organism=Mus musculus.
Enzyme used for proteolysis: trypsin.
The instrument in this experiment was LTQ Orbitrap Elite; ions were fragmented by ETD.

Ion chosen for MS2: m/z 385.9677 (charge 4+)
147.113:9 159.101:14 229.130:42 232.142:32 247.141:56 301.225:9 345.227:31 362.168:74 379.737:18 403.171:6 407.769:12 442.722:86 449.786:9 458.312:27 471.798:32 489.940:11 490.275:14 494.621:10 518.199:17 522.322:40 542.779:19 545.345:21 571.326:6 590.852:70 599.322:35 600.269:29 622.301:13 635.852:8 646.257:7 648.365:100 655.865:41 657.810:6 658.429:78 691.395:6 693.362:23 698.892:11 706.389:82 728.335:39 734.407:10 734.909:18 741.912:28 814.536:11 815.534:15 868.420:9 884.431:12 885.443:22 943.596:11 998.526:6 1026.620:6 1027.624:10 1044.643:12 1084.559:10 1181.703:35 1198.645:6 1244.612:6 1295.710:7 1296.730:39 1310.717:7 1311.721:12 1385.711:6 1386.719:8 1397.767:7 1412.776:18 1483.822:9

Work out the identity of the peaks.
147.113 -> y1, 232.142 -> z2, 247.141 -> c3, 345.227 -> z3, 362.168 -> c4, 407.769 -> z7++, 442.722 -> c8++, 458.312 -> z4, 471.798 -> z8++, 489.940 -> z13+++, 490.275 -> z13+++ M+1, 522.322 -> z9++, 542.779 -> c10++, 545.345 -> z5, 590.852 -> z10++, 599.322 -> c11++, 648.365 -> z11++, 655.865 -> c12++, 658.429 -> z6, 698.892 -> z12++, 706.389 -> c13++, 728.335 -> c7, 734.407 -> z13++, 734.909 -> z13++ M+1, 814.536 -> z7, 815.534 -> z7+H, 884.431 -> c8, 943.596 -> z8+H, 1044.643 -> z9+H, 1084.559 -> c10, 1181.703 -> z10+H, 1296.730 -> z11+H, 1310.717 -> c12, 1483.822 -> y13

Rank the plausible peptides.
GATDHTQRLSIITK
Posterior probability: 99%

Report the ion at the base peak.
The m/z 648.365 peak is z11++, meaning the last 11 residues (DHTQRLSIITK), charge 2+.